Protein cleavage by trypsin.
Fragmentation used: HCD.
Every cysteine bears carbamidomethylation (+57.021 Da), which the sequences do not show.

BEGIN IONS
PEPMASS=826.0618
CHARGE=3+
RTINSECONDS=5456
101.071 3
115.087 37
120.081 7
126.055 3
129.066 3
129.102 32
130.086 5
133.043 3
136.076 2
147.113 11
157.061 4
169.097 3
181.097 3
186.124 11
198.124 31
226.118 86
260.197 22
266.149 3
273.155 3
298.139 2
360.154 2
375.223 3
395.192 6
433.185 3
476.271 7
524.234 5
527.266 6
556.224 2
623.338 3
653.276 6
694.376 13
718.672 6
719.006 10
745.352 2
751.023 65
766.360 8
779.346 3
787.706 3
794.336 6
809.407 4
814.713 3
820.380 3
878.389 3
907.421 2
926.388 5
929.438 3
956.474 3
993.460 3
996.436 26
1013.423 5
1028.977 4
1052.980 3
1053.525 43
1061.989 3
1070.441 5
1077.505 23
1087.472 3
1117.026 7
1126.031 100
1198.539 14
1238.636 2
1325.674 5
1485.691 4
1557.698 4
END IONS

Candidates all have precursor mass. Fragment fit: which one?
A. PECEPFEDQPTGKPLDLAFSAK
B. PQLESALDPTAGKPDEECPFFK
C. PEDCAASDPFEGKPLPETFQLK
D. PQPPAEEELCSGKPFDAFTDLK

D fits best.

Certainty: almost certain, 99%
Peaks accounted for:
101.071: imm Q
120.081: imm F
129.102: y1-18
130.086: y1-17
133.043: imm C(cam)
147.113: y1
169.097: int. PA
186.124: int. GK
198.124: a2
226.118: b2
260.197: y2
266.149: int. PPA
273.155: int. SGK
298.139: int. PAE
360.154: int. PFD
375.223: y3
395.192: int. PPAE
433.185: int. CSGK
476.271: y4
524.234: int. PPAEE
527.266: y9^2
556.224: int. PAEEE
623.338: y5
653.276: int. PPAEEE
694.376: y6
718.672: y19^3
719.006: y19^3+i
751.023: y20^3
809.407: y7
820.380: precursor-17^3
878.389: b8
956.474: y8
993.460: y17^2
1028.977: y18^2
1053.525: y9
1077.505: y19^2
1117.026: y20-18^2
1126.031: y20^2
1238.636: y11
1325.674: y12
1485.691: y13